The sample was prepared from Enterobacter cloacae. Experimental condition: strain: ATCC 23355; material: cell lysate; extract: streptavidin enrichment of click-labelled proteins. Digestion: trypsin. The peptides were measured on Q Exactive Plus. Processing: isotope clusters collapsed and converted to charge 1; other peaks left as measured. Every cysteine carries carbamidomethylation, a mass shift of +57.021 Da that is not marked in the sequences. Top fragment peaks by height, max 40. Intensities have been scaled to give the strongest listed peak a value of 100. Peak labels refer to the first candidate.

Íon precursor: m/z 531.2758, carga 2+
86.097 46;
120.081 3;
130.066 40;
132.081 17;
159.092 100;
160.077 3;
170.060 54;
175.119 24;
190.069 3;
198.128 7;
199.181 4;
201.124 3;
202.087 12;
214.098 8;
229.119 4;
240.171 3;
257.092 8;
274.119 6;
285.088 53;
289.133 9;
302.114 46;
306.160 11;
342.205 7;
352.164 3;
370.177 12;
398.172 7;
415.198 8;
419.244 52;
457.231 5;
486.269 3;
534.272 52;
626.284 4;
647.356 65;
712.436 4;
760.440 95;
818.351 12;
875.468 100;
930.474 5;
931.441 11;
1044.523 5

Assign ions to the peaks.
imm. L/I (86.097); imm. W (159.092); y1 (175.119); internal DL-CO (201.124); internal DL (229.119); a2 (274.119); y2-NH3 (289.133); b2 (302.114); y2 (306.160); internal DLL (342.205); b3 (415.198); y3 (419.244); internal DLLD (457.231); y4 (534.272); y5 (647.356); y6 (760.440); y7 (875.468)

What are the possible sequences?
* WDLLDIMR	very high